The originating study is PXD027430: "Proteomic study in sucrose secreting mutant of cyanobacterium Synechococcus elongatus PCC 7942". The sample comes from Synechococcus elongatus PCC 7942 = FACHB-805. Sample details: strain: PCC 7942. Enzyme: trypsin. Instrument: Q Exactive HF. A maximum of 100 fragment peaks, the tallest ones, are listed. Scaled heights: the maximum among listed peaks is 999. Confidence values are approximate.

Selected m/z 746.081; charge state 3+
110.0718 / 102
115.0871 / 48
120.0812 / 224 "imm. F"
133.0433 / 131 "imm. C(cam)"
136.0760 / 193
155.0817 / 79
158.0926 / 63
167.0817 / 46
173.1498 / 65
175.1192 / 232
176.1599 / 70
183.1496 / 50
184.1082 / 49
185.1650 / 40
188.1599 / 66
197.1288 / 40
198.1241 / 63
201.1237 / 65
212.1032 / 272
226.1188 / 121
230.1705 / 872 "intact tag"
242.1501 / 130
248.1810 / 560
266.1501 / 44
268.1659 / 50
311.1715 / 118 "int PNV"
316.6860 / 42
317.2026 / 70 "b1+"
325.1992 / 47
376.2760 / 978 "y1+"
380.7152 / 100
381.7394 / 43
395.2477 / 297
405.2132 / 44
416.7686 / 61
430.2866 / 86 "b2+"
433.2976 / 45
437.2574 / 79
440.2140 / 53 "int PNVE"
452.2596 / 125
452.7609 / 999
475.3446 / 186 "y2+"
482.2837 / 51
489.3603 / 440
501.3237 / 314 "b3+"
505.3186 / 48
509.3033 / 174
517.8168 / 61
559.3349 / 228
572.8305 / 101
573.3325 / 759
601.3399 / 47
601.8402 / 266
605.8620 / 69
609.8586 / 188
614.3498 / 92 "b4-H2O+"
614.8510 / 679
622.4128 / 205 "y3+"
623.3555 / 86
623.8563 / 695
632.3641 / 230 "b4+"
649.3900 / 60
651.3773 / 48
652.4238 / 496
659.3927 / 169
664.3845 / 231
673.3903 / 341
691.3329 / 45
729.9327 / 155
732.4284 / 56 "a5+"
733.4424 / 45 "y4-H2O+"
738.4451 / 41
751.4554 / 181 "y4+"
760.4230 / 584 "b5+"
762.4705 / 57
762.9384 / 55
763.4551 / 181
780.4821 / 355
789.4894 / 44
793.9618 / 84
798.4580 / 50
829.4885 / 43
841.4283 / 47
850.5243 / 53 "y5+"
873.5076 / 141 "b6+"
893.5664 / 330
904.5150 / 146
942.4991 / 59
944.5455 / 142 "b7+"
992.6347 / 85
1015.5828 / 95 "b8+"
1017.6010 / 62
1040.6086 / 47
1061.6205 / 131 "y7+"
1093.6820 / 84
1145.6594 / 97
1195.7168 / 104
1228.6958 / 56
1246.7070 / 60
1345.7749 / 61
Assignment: (tmt)-SIAMQIAAC(cam)PNVEFVK(tmt), 0.99
Mods: a TMT 6/10/11-plex tag on the N-terminus, carbamidomethylation on C9 and a TMT 6/10/11-plex tag on K16 | Theoretical neutral mass: 2235.2161 Da | Bonds covered: 14 of 15 | Protein match: Elongation factor Ts (tsf, Q31K58) | Neutral mass: 2235.221 Da | Stretches of unproven order: P10-N11
Probable co-eluting peptide: (tmt)-SK(tmt)DDLQTVIQYLK(tmt) [z=3] - y2+ 489.3603, y3+ 652.4238, y4+ 780.4821, b3+ 789.4894, y5+ 893.5664, b4+ 904.5150, y6+ 992.6347, b5+ 1017.6010, y7+ 1093.6820, b6+ 1145.6594, b7+ 1246.7070, b8+ 1345.7749